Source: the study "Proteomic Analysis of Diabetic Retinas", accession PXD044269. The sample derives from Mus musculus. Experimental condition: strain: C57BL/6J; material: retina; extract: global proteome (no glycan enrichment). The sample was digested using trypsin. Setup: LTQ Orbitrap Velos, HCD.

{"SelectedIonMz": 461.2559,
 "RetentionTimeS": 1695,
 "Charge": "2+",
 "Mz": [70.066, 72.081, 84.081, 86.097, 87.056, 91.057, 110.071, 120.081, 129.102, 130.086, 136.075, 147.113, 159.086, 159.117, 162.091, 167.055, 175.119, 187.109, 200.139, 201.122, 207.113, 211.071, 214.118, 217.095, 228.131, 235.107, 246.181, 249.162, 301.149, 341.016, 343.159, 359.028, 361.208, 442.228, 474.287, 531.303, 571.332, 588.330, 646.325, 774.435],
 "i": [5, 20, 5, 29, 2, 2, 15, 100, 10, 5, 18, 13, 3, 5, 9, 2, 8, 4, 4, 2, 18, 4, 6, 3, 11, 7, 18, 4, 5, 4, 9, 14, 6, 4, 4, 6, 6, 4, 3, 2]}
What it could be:
  FSVNLDVK (very high)
Modifications: none | Formula: C42H68N10O13 | Calculated monoisotopic mass: 920.4967 Da | Intensity explained: 69% | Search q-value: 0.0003 | Organism: Mus musculus
Labelled peaks: 147.11 (y1) | 246.18 (y2) | 361.21 (y3) | 474.29 (y4) | 588.33 (y5) | 774.44 (y7) | 235.11 (b2) | 129.10 (y1-18) | 130.09 (y1-17) | 217.10 (b2-18) | 207.11 (a2) | 187.11 (int(SV)) | 214.12 (int(VN)) | 301.15 (int(SVN)) | 343.16 (int(NLD)) | 442.23 (int(VNLD)) | 72.08 (imm. V) | 84.08 (imm. K-17) | 86.10 (imm. L/I) | 87.06 (imm. N) | 120.08 (imm. F)